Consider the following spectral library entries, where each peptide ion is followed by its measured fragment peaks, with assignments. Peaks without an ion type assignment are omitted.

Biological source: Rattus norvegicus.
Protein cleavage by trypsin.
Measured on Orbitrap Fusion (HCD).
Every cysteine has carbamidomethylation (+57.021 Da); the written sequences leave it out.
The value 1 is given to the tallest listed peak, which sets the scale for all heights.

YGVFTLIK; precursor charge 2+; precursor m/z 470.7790
mz 120.0809 intens 0.14 (imm F)
mz 129.1022 intens 0.23 (y1-H2O)
mz 130.0862 intens 0.08 (y1-NH3)
mz 136.0755 intens 1.00 (imm Y)
mz 147.1124 intens 0.14 (y1)
mz 193.0977 intens 0.07 (a2)
mz 221.0916 intens 0.19 (b2)
mz 260.1958 intens 0.08 (y2)
mz 373.2794 intens 0.07 (y3)
mz 474.3304 intens 0.08 (y4)
mz 621.3956 intens 0.23 (y5)
mz 720.4618 intens 0.13 (y6)
mz 777.4852 intens 0.43 (y7)
P(correct): 99%

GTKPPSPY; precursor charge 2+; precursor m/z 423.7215
mz 131.0813 intens 0.23 (a2)
mz 136.0758 intens 0.05 (imm Y)
mz 141.0660 intens 0.03 (b2-H2O)
mz 157.0971 intens 0.03 (PS-CO internal)
mz 159.0765 intens 0.16 (b2)
mz 167.1192 intens 0.01 (PP-CO internal)
mz 182.0815 intens 0.02 (y1)
mz 185.0927 intens 0.05 (PS internal)
mz 195.1129 intens 0.03 (PP internal)
mz 212.1386 intens 0.08 (TK-H2O internal)
mz 226.1561 intens 0.02 (KP internal)
mz 230.1494 intens 0.02 (TK internal)
mz 264.1335 intens 0.12 (PPS-H2O internal)
mz 269.1611 intens 0.04 (b3-H2O)
mz 279.1336 intens 1.00 (y2)
mz 282.1443 intens 0.28 (PPS internal)
mz 284.6584 intens 0.02 (b6++)
mz 287.1710 intens 0.02 (b3)
mz 323.2083 intens 0.01 (KPP internal)
mz 324.1801 intens 0.03 (b7-H2O++)
mz 333.1834 intens 0.03 (b7++)
mz 348.1542 intens 0.03 (y3-H2O)
mz 366.1655 intens 0.03 (y3)
mz 384.2227 intens 0.04 (b4)
mz 410.2406 intens 0.16 (KPPS internal)
mz 414.7119 intens 0.08 (precursor-H2O++)
mz 463.2195 intens 0.03 (y4)
mz 540.3113 intens 0.02 (a6)
mz 550.2979 intens 0.34 (b6-H2O)
mz 560.2691 intens 0.28 (y5)
mz 568.3077 intens 0.33 (b6)
mz 670.3533 intens 0.03 (y6-H2O)
mz 688.3646 intens 0.40 (y6)
P(correct): 99%

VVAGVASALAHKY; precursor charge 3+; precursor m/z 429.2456
mz 110.0712 intens 0.10 (imm H)
mz 129.0660 intens 0.05 (AG internal)
mz 129.1021 intens 0.22 (GV-CO internal)
mz 136.0759 intens 0.08 (imm Y)
mz 143.1182 intens 0.08 (VA-CO internal)
mz 147.0760 intens 0.03 (y2-NH3++)
mz 157.0971 intens 0.07 (GV internal)
mz 159.0766 intens 0.03 (AS internal)
mz 171.1129 intens 0.09 (VA internal)
mz 171.1491 intens 1.00 (a2)
mz 182.0827 intens 0.02 (y1)
mz 199.1441 intens 0.33 (b2)
mz 209.1032 intens 0.04 (AH internal)
mz 228.1341 intens 0.43 (VAG internal)
mz 266.1614 intens 0.11 (HK internal)
mz 299.1711 intens 0.06 (AGVA internal)
mz 299.2094 intens 0.05 (a4)
mz 310.1773 intens 0.14 (y2)
mz 322.1879 intens 0.03 (LAH internal)
mz 327.2034 intens 0.05 (b4)
mz 337.1984 intens 0.05 (AHK internal)
mz 393.2229 intens 0.02 (ALAH internal)
mz 395.2162 intens 0.07 (y7++)
mz 421.7309 intens 0.03 (y8-H2O++)
mz 447.2338 intens 0.16 (y3)
mz 450.2821 intens 0.03 (LAHK internal)
mz 508.7789 intens 0.10 (y10++)
mz 518.2701 intens 0.15 (y4)
mz 535.2925 intens 0.03 (y11-H2O++)
mz 544.2979 intens 0.19 (y11++)
mz 593.8314 intens 0.04 (y12++)
mz 631.3526 intens 0.11 (y5)
mz 702.3916 intens 0.16 (y6)
mz 789.4263 intens 0.34 (y7)
mz 860.4609 intens 0.37 (y8)
mz 1016.5608 intens 0.06 (y10)
P(correct): 99%

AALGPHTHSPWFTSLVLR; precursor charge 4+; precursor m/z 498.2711
mz 115.0866 intens 0.46 (a2)
mz 120.0804 intens 0.81 (imm F)
mz 143.0812 intens 0.23 (b2)
mz 159.0917 intens 0.07 (imm W)
mz 175.1191 intens 0.34 (y1)
mz 288.2034 intens 0.29 (y2)
mz 387.2708 intens 0.72 (y3)
mz 436.7184 intens 0.13 (b9++)
mz 500.3532 intens 0.33 (y4)
mz 578.2877 intens 0.24 (b11++)
mz 587.3787 intens 1.00 (y5)
mz 651.8196 intens 0.19 (b12++)
mz 688.4378 intens 0.49 (y6)
mz 693.3380 intens 0.15 (b13-H2O++)
mz 693.8405 intens 0.19 (b13-H2O++ isotope)
mz 835.5026 intens 0.16 (y7)
mz 872.4308 intens 0.17 (b9)
mz 1003.5624 intens 0.07 (y8-H2O)
P(correct): 99%